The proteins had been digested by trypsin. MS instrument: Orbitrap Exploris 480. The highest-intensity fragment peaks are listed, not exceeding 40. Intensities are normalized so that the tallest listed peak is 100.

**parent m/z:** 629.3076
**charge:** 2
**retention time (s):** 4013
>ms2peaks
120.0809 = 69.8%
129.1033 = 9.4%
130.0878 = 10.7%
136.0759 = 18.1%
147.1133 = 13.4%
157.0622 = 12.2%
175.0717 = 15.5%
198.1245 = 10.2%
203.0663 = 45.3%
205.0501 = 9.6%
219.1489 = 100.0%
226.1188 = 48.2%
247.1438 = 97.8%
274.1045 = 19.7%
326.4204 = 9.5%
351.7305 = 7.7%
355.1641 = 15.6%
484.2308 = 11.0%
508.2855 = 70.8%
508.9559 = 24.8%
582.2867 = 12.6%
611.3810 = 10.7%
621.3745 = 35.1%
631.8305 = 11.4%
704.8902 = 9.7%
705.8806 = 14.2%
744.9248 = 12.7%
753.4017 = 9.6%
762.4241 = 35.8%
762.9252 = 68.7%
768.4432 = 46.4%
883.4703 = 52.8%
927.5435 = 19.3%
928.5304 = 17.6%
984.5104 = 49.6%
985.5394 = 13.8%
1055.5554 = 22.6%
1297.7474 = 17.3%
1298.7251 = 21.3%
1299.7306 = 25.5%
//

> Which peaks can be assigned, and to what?
508.2855 = y4, 621.3745 = y5, 768.4432 = y6, 883.4703 = y7, 984.5104 = y8, 1055.5554 = y9, 203.0663 = b2, 274.1045 = b3, 175.0717 = a2, 120.0809 = immonium F, 136.0759 = immonium Y

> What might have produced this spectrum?
SDATDFIGYLR (confidence 99%)

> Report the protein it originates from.
DNA, SC003 (AO090003001458, Q2UIV8, Aspergillus oryzae), residues 25 to 35.